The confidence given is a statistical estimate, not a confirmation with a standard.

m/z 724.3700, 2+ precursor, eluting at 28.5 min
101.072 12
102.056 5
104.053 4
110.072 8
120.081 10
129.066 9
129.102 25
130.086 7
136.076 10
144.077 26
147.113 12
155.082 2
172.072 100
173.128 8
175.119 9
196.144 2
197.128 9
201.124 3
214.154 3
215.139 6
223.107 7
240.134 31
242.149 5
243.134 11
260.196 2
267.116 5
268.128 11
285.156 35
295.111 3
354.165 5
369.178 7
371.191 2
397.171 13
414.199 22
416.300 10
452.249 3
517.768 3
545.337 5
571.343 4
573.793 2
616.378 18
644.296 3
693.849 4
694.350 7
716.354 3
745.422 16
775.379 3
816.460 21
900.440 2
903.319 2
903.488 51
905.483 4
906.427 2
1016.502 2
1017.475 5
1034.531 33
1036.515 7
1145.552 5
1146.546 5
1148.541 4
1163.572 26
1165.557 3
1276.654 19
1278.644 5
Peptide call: (carb)-QLEMSAEAERLK (0.90)
Monoisotopic mass: 1446.7137 Da
Share of listed intensity explained: 72%
Source protein: Plectin (PLEC, Q15149)
Species: Homo sapiens
Measured neutral mass: 1446.725 Da
Order not shown by the fragments: none
Fragment assignments:
101.072 12 immonium Q
102.056 5 immonium E
104.053 4 immonium M
110.072 8 unassigned
120.081 10 unassigned
129.066 9 unassigned
129.102 25 y1-H2O
130.086 7 y1-NH3
136.076 10 unassigned
144.077 26 a1
147.113 12 y1
155.082 2 unassigned
172.072 100 b1
173.128 8 unassigned
175.119 9 unassigned
196.144 2 unassigned
197.128 9 unassigned
201.124 3 unassigned
214.154 3 unassigned
215.139 6 internal-LE-CO
223.107 7 unassigned
240.134 31 unassigned
242.149 5 unassigned
243.134 11 internal-LE
260.196 2 y2
267.116 5 unassigned
268.128 11 b2-NH3
285.156 35 b2
295.111 3 unassigned
354.165 5 unassigned
369.178 7 unassigned
371.191 2 unassigned
397.171 13 b3-NH3
414.199 22 b3
416.300 10 y3
452.249 3 y8(2+)
517.768 3 y9(2+)
545.337 5 y4
571.343 4 unassigned
573.793 2 unassigned
616.378 18 y5
644.296 3 unassigned
693.849 4 unassigned
694.350 7 unassigned
716.354 3 unassigned
745.422 16 y6
775.379 3 unassigned
816.460 21 y7
900.440 2 unassigned
903.319 2 unassigned
903.488 51 y8
905.483 4 unassigned
906.427 2 unassigned
1016.502 2 unassigned
1017.475 5 unassigned
1034.531 33 y9
1036.515 7 unassigned
1145.552 5 y10-H2O
1146.546 5 y10-NH3
1148.541 4 unassigned
1163.572 26 y10
1165.557 3 unassigned
1276.654 19 y11
1278.644 5 unassigned

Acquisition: organism=Homo sapiens. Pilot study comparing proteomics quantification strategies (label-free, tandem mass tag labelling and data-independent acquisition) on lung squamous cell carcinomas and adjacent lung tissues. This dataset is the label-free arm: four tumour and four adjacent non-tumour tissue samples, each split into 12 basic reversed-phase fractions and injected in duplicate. Recorded for this sample: material: lung tissue; clinical group: lung squamous cell carcinoma tumor; method: label-free LC-MS/MS, Q Exactive, basic reversed-phase fractionation; fraction: bRPLC fraction 03. Peptides were produced with trypsin as the protease. Fragmentation used: HCD.